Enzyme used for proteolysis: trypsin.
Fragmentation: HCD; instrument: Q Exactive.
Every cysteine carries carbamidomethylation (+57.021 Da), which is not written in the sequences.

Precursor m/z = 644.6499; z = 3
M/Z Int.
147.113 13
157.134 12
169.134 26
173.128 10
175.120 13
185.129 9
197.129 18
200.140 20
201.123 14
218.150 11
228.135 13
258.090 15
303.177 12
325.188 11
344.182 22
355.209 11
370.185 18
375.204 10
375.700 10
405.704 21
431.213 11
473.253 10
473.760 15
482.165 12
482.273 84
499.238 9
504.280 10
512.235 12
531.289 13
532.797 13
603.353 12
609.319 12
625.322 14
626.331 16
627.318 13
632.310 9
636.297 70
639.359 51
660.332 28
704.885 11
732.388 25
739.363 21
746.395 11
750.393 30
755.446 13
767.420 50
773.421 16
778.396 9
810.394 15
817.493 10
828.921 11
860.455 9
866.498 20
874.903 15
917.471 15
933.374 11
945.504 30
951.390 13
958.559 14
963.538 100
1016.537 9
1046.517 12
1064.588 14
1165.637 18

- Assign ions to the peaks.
  147.113 (y1 +K), 218.150 (y2 +A), 355.209 (y3 +H), 639.359 (y6 +GNL), 767.420 (y7 +Q), 963.538 (y9 +PV), 482.273 (y9++), 1064.588 (y10 +T), 532.797 (y10++), 1165.637 (y11 +T), 704.885 (y14++ +GSV), 778.396 (y15++ +M[+15.9949]), 828.921 (y16++ +T), 200.140 (y2-H2O), 201.123 (y2-NH3), 750.393 (y7-NH3), 375.700 (y7-NH3++), 473.760 (y9-NH3++), 258.090 (b3-H2O), 951.390 (b10-H2O), 169.134 (internal-PV-CO), 197.129 (internal-PV), 228.135 (internal-VQ), 325.188 (internal-PVQ)

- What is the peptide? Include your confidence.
  GSMTM[+15.9949]GSVTTPVQGNLHAK - confident
Probable co-eluting peptide: QDEGSIELDGAR/2 at m/z 645.30, with 175.120 (y1), 303.177 (y3), 531.289 (y5), 660.332 (y6), 773.421 (y7), 860.455 (y8), 917.471 (y9), 1046.517 (y10)